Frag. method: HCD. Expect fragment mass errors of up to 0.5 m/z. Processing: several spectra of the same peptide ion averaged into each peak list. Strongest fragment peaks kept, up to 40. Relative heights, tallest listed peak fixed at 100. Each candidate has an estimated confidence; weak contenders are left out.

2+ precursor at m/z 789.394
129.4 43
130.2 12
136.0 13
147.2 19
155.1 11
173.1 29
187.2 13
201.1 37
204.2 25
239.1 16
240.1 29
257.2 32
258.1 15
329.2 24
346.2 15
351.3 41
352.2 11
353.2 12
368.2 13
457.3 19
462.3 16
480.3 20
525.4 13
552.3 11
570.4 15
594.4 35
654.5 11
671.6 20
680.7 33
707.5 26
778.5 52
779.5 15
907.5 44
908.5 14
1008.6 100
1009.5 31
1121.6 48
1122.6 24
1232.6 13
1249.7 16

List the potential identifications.
AEQQLTEALNEFGK (0.99)

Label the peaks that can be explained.
y9 (1008.6) | y7 (778.5) | y10 (1121.6) | y8 (907.5) | y3 (351.3) | b2 (201.1) | y5 (594.4) | y9 M+1 (1009.5) | a2 (173.1) | y6 (707.5) | y2 (204.2) | b3 (329.2) | y10 M+1 (1122.6) | y4 (480.3) | y1 (147.2) | b4 (457.3) | y4-H2O (462.3) | y11 (1249.7) | y7 M+1 (779.5) | b5 (570.4) | y8 M+1 (908.5) | y2-NH3 (187.2) | y11-NH3 (1232.6) | b5-H2O (552.3) | y3 M+1 (352.2) | b6-NH3 (654.5)

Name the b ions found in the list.
b2, b3, b4 and b5.

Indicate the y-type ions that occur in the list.
y1, y2, y3, y4, y5, y6, y7, y8, y9, y10 and y11.

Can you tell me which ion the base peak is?
The identity of the m/z 1008.6 peak is y9: the last 9 residues (TEALNEFGK), charge 1+.

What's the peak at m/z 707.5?
m/z 707.5 is due to y6, that is, the last 6 residues (LNEFGK), charge 1+.